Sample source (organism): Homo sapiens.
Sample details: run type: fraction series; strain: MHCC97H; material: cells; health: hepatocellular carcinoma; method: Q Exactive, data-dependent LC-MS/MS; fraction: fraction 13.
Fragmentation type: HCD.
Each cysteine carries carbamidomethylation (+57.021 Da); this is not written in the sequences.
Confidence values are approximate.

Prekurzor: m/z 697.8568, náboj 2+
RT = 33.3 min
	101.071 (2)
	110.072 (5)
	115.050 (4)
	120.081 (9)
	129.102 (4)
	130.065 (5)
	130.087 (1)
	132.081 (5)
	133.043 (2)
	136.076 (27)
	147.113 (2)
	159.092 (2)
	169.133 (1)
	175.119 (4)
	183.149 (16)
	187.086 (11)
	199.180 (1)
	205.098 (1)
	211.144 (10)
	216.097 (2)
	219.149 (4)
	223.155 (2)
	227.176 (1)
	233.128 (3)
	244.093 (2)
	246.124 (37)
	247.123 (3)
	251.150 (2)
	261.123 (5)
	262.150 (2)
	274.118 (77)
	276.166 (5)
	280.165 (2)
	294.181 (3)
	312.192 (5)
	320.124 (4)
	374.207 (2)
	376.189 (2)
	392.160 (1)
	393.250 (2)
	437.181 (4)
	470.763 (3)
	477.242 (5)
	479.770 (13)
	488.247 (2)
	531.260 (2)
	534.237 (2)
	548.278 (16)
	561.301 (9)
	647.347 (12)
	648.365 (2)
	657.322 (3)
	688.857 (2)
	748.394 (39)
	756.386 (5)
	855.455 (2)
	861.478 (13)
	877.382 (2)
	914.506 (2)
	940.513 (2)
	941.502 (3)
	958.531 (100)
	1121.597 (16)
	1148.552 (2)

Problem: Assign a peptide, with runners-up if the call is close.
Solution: SWYPITVATNSR, probability 99%

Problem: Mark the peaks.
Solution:
y1 +R: 175.119
y2 +S: 262.150
y4 +TN: 477.242
y5 +A: 548.278
y6 +V: 647.347
y7 +T: 748.394
y8 +I: 861.478
y9 +P: 958.531
y9(2+): 479.770
y10 +Y: 1121.597
y10(2+): 561.301
b2 +SW: 274.118
b3 +Y: 437.181
b4 +P: 534.237
y9-H2O: 940.513
y9-NH3: 941.502
y9-H2O(2+): 470.763
a2: 246.124
parent-H2O(2+): 688.857
internal PI-CO: 183.149
internal PI: 211.144
internal TN: 216.097
internal YP-CO: 233.128
internal YP: 261.123
internal PIT-H2O: 294.181
internal PIT: 312.192
internal YPI: 374.207
imm. Y: 136.076
imm. W: 159.092